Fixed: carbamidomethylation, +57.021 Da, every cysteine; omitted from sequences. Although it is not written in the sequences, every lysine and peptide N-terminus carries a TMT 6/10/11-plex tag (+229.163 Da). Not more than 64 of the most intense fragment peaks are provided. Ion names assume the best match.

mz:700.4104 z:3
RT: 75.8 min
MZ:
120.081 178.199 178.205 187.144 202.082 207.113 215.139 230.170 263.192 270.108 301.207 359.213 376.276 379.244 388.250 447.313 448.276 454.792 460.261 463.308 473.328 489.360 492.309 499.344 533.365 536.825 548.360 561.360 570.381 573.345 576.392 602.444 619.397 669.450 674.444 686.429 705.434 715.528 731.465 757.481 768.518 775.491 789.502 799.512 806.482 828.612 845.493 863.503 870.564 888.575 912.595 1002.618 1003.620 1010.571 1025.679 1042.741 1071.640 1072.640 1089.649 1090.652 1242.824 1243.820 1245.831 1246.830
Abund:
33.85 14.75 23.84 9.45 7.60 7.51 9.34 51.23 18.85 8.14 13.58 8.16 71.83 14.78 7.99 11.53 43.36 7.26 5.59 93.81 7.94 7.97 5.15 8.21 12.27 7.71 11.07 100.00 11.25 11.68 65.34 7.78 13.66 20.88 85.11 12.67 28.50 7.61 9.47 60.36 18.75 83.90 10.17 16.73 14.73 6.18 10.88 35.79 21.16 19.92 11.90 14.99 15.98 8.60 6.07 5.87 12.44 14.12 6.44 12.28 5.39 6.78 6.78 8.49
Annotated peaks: 376.276 y1+, 463.308 y2+, 576.392 y3+, 705.434 y4+, 806.482 y5+, 863.503 y6+, 1010.571 y7+, 301.207 b1+, 448.276 b2+, 561.360 b3+, 674.444 b4+, 775.491 b5+, 888.575 b6+, 1002.618 b7+, 1089.649 b8+, 845.493 y6-H2O+, 757.481 b5-H2O+, 870.564 b6-H2O+, 1071.640 b8-H2O+, 533.365 a3+, 187.144 internal-IT-CO, 202.082 internal-NS, 215.139 internal-IT, 120.081 imm(F), 230.170 cleaved tag, 1003.620 b7+ isotope, 1072.640 b8-H2O+ isotope
Best hit: AFIITINSFGTELSK
Confidence: 99%
Elemental formula: C92[13C]8H161N19[15N]2O27; Precursor mass error: +0.7 ppm; Protein: V-type proton ATPase subunit d 1 (Atp6v0d1, P51863); Precursor neutral mass: 2098.209 Da; Order not shown by the fragments: none
Another precursor seems to contribute: ETLLLLLK [z=2] - 460.261 b2+, 489.360 y2+, 573.345 b3+, 602.444 y3+, 686.429 b4+, 715.528 y4+, 799.512 b5+, 828.612 y5+, 912.595 b6+, 1025.679 b7+, 1042.741 y7+

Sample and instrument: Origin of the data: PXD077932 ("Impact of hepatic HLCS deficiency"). Sampled organism(s): Mus musculus. Sample conditions: run type: fraction series; material: liver; genotype: Hlcs floxed; time: 24 h fasted; tmt mix: eGFP-injected control and iCre-injected Hlcs liver knockout; fraction: 24. Digest: trypsin. Spectra were recorded on Orbitrap Fusion Lumos using HCD fragmentation.